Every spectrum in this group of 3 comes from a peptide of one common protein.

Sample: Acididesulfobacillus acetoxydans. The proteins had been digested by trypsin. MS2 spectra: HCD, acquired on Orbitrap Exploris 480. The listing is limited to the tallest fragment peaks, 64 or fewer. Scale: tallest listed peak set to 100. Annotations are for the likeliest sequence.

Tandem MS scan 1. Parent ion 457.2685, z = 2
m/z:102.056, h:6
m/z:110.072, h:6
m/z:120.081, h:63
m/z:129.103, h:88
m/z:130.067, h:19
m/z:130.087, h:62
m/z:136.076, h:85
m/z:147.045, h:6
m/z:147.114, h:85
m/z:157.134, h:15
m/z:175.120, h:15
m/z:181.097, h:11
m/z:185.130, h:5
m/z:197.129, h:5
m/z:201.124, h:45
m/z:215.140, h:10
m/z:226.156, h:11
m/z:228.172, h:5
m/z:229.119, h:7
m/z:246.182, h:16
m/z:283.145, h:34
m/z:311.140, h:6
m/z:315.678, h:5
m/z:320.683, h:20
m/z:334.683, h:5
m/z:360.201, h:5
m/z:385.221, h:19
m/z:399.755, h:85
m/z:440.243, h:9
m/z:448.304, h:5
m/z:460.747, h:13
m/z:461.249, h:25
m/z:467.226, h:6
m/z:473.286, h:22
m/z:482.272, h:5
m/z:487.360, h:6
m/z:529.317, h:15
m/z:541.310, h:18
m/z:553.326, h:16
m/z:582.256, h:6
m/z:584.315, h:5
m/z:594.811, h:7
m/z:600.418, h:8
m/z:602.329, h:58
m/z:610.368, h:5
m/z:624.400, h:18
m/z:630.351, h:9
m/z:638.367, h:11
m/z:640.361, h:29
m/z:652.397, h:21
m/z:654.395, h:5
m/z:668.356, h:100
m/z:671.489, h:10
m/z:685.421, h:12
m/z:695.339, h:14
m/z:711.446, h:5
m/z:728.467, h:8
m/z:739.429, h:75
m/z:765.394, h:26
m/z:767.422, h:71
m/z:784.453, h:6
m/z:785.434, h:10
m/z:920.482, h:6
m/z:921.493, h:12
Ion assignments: 147.114 is y1; 246.182 is y2; 529.317 is y4; 685.421 is y5; 399.755 is y6++; 229.119 is b2; 385.221 is b3; 482.272 is b4; 668.356 is b5; 334.683 is b5++; 767.422 is b6; 129.103 is y1-H2O; 130.087 is y1-NH3; 228.172 is y2-H2O; 201.124 is a2; 640.361 is a5; 739.429 is a6; 440.243 is int(RPW); 553.326 is int(IRPW)
Ranking:
1. DIRPWVK: very strong, 99%
Probable co-eluting peptide: FYELNAR (2+, m/z 456.73): 175.120 is y1; 311.140 is b2; 360.201 is y3; 473.286 is y4; 602.329 is y5; 765.394 is y6

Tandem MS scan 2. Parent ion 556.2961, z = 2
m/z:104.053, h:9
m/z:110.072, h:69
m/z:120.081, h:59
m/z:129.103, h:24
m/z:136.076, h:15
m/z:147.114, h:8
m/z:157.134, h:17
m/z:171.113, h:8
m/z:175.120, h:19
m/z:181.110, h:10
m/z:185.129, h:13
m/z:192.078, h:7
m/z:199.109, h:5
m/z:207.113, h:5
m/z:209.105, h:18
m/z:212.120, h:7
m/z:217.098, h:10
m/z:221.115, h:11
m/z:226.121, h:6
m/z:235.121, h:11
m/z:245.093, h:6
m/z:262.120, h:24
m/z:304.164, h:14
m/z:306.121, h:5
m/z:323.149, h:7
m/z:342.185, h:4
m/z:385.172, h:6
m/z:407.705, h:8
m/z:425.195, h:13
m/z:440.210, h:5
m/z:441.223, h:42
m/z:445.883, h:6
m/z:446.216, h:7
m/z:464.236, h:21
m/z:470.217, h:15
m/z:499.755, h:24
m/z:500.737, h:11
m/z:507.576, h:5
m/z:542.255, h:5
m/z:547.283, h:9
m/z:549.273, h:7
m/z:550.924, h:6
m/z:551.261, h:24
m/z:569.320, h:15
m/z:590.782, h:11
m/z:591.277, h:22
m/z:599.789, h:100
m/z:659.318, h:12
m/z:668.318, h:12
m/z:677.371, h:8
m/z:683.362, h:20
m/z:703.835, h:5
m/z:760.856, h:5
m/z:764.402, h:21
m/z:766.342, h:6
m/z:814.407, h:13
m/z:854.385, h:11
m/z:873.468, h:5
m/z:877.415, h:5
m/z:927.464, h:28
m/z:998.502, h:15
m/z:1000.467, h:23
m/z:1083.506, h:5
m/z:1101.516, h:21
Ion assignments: 147.114 is y1; 549.273 is y5; 677.371 is y6; 764.402 is y7; 927.464 is y8; 464.236 is y8++; 998.502 is y9; 499.755 is y9++; 185.129 is b2; 129.103 is y1-H2O; 877.415 is b8-NH3; 157.134 is a2; 104.053 is imm M; 136.076 is imm Y
Ranking:
1. IAYSKMEAAK: very strong, 99%

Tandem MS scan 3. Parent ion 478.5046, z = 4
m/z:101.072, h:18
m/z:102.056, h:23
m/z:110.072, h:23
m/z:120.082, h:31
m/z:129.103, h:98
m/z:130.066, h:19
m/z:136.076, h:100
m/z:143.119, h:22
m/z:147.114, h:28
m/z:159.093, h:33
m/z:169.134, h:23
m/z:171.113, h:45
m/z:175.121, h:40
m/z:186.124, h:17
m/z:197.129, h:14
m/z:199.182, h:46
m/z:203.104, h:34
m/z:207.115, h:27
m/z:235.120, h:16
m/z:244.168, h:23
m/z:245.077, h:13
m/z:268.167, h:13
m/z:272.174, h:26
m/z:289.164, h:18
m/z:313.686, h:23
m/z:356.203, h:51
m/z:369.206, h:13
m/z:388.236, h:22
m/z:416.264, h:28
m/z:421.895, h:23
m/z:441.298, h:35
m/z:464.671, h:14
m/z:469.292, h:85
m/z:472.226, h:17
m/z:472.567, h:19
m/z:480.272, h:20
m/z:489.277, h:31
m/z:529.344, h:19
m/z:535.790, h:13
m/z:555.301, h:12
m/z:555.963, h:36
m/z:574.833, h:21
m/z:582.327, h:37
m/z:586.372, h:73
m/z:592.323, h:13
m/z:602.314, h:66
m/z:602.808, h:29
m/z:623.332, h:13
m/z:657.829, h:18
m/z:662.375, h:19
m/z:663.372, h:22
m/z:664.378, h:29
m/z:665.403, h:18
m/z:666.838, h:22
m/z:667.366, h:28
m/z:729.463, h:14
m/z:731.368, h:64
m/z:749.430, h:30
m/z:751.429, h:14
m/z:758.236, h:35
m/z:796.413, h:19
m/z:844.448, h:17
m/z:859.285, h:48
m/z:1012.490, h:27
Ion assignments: 147.114 is y1; 244.168 is y2; 592.323 is y5; 796.413 is y7; 1012.490 is y9; 356.203 is b3; 469.292 is b4; 665.403 is b6; 129.103 is y1-H2O; 441.298 is a4; 268.167 is int(PVA); 101.072 is imm Q; 102.056 is imm E; 110.072 is imm H; 120.082 is imm F; 136.076 is imm Y
Ranking:
1. RAQIPVAYSEGFNPHPK: very strong, 99%

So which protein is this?
Radical SAM-linked protein (DEACI_0049, A0A8S0XUH5).

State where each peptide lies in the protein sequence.
IAYSKMEAAK (5-14), RAQIPVAYSEGFNPHPK (31-47), DIRPWVK (156-162).

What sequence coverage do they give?
The sequence coverage is 34 of 241 residues, equal to 14%.